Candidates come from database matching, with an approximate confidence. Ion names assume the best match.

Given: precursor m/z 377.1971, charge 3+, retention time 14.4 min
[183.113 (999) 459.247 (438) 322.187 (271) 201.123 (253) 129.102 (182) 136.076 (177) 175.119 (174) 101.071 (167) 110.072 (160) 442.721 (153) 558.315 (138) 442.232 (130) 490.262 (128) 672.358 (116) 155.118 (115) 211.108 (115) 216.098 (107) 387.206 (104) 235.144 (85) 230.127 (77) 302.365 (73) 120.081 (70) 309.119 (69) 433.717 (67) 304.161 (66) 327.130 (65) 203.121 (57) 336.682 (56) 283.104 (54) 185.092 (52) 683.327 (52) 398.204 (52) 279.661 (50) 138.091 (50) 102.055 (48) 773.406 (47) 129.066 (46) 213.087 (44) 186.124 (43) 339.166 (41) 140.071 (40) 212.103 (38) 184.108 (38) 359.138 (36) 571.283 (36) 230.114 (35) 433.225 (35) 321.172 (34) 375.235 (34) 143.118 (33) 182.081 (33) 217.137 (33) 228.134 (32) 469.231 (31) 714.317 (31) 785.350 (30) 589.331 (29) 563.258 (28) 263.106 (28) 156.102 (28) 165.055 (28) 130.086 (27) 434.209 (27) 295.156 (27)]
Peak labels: y1 +R (175.119); y2 +F (322.187); y3 +H (459.247); y3^2 (230.127); y4 +V (558.315); y4^2 (279.661); y5 +N (672.358); y5^2 (336.682); y6 +T (773.406); y6^2 (387.206); y7-18^2 (442.232); y7-17^2 (442.721); b2-18 (211.108); b3-18 (339.166); b8-18^2 (469.231); a1 (102.055); a2 (201.123); internal-QT-18 (212.103); internal-TN (216.098); internal-VQ (228.134); internal-QT (230.114); immonium Q (101.071); immonium H (110.072); immonium F (120.081)
First choice: EVQTNVHFR (0.99)
Formula: C49H76N16O15
Theoretical neutral mass: 1128.5676 Da
Backbone bonds with an ion: 6 of 8
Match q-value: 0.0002
Order taken from the database: E1-Q3

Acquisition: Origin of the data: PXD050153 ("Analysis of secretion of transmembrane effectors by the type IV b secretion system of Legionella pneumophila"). Species of origin: Legionella pneumophila. The sample was digested using trypsin. Instrument = Q Exactive; fragmentation = HCD.